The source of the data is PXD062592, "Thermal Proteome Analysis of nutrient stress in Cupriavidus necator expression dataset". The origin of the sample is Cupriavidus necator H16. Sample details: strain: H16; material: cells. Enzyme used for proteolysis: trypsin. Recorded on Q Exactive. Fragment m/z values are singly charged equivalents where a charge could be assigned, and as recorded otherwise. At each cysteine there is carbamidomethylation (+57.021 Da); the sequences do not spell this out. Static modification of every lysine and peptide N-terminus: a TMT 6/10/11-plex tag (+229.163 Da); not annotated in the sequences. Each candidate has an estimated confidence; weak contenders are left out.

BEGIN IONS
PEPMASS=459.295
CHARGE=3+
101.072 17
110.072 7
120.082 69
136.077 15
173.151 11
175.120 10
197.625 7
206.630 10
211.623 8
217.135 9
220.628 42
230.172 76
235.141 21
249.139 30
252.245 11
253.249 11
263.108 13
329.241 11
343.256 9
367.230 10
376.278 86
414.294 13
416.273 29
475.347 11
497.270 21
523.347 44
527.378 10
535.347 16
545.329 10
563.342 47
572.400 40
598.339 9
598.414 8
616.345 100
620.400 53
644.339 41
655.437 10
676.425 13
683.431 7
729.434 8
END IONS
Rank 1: VSFIQPVK
Estimated confidence: high
Alternative assignments: none
PTMs: only the fixed ones
Elemental formula: C60[13C]8H112N12[15N]2O15
Bond coverage: 7 of 7
Taxon: Cupriavidus necator
Precursor neutral mass: 1374.863 Da
Stretches of unproven order: none
Marked peaks: 101.072 -> Imm-Q, 120.082 -> Imm-F, 230.172 -> intact tag, 329.241 -> b1, 376.278 -> y1, 416.273 -> b2, 475.347 -> y2, 535.347 -> a3, 545.329 -> b3-H2O, 563.342 -> b3, 572.400 -> y3, 676.425 -> b4, 683.431 -> y4-NH3